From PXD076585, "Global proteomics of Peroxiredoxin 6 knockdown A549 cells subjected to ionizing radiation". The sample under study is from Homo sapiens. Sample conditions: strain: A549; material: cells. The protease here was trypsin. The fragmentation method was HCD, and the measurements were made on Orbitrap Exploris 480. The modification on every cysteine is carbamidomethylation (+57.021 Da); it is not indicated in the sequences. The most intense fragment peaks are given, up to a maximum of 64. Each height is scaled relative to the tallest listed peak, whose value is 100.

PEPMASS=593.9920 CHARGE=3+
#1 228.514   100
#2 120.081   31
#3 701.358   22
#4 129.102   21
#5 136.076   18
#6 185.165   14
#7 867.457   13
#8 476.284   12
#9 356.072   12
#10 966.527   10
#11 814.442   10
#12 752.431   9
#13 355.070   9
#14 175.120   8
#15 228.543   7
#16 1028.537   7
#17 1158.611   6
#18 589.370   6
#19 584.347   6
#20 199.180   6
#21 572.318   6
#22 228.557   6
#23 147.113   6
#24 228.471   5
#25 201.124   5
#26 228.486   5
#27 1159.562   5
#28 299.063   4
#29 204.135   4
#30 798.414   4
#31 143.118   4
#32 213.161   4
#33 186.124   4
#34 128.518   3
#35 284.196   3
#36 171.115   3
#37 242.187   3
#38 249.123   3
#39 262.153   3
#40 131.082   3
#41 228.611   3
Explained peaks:
175.120 y1
262.153 y2
476.284 y4
589.370 y5
752.431 y6
867.457 y7
966.527 y8
572.318 b5
701.358 b6
814.442 b7
1028.537 b9
136.076 Y immonium
Potential peptides: {"RSTLNELVDYITISR": "secure, 99%"}
PTMs: none
Molecular formula: C77H130N22O26
Calculated monoisotopic mass: 1778.9527 Da
Mass error: +0.8 ppm
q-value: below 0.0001
Protein match: Serine/threonine-protein phosphatase 2A 56 kDa regulatory subunit epsilon isoform (PPP2R5E, Q16537)
Organism: Homo sapiens
Observed mass: 1778.954 Da
Order taken from the database: R1-N5, T12-I13